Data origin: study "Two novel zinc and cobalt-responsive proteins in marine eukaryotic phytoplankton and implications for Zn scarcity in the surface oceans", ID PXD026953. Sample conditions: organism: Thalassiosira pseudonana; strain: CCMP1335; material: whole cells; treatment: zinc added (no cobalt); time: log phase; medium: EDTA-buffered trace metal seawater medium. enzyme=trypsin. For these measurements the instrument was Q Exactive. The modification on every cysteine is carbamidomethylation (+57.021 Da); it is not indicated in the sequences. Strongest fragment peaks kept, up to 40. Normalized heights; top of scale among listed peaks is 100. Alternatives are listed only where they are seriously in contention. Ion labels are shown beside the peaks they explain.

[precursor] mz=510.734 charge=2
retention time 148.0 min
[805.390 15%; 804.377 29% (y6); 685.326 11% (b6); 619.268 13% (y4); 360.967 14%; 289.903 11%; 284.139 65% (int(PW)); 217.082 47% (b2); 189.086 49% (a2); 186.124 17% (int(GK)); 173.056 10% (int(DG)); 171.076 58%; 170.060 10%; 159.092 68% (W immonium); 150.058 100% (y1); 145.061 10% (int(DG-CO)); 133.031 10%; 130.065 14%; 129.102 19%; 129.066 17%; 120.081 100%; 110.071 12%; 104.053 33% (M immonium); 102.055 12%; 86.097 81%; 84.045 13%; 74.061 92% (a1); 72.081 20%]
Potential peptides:
1. TDGKPWWM 0.99
PTMs: none; Monoisotopic mass: 1019.4535 Da; Share of listed intensity explained: 57%; From protein: plastoquinol--plastocyanin reductase (THAPSDRAFT_270229, B8BVG6); Position in protein: 205-212